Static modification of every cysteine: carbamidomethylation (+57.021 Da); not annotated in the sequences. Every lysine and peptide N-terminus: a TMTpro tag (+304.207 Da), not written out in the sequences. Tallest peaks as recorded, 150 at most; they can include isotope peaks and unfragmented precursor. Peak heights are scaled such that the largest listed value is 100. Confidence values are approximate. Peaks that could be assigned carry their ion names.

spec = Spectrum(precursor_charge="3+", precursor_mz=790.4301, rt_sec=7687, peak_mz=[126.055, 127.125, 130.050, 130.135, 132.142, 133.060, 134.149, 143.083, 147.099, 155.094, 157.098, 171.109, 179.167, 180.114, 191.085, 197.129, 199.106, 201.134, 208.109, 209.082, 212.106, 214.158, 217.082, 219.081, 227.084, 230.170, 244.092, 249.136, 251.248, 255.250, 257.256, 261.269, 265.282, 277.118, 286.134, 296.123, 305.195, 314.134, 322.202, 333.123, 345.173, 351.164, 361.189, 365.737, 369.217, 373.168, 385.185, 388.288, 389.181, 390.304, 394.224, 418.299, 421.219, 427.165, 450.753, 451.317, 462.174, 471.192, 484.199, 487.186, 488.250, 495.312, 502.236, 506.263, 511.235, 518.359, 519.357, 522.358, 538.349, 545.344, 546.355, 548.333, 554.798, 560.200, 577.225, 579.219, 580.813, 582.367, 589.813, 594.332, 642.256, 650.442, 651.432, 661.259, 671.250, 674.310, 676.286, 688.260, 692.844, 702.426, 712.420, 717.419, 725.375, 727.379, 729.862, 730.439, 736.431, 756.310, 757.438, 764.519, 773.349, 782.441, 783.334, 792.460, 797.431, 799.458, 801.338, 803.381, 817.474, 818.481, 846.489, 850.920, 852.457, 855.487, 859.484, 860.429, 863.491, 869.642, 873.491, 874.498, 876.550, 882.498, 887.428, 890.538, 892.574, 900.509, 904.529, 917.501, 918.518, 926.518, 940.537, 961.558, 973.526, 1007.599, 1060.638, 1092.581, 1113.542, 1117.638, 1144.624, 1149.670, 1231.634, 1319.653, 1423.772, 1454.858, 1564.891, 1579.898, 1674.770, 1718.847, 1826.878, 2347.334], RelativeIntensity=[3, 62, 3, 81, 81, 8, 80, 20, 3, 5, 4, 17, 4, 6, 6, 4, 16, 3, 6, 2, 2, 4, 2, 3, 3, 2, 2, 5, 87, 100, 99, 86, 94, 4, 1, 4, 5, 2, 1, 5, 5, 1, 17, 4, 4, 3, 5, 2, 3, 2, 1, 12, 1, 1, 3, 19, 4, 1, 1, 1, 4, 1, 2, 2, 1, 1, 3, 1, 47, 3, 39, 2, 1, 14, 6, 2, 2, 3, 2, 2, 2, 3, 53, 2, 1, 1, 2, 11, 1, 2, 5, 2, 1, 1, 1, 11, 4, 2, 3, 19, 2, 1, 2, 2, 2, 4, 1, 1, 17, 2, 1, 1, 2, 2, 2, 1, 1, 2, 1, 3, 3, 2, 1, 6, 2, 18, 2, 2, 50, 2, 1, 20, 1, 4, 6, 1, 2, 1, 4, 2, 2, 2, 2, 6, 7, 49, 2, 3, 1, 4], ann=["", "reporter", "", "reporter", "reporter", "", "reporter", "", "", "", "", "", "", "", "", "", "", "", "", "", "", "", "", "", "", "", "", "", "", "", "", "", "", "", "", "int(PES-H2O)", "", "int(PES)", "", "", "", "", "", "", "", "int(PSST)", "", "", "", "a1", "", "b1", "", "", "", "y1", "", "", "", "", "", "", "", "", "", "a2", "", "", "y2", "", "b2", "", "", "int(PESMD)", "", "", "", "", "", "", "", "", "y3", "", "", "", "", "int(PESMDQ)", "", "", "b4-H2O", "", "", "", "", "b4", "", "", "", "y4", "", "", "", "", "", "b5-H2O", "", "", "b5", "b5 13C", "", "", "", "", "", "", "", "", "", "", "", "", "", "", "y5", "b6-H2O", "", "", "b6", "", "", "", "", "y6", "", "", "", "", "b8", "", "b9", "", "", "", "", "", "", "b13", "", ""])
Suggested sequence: LQPSSTPESMDQLLSK
Assignment confidence: very strong
Mods: only the fixed ones
Elemental formula: C90[13C]14H175N21[15N]4O34S
Precursor mass error: -5.1 ppm
Share of listed intensity explained: 42%
Backbone bonds with an ion: 13 of 15
Order not fixed by the main ion series: P3-S4, P7-E8

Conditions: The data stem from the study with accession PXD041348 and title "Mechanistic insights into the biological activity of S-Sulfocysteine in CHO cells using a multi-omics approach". The sample material stems from Cricetulus griseus. Sample conditions: run type: fraction series; strain: CHO-K1 GS; material: cells; extract: tryptic peptides, high pH reversed-phase fraction; fraction: fraction 3. Proteins were cut into peptides with trypsin. The instrument used was timsTOF Pro.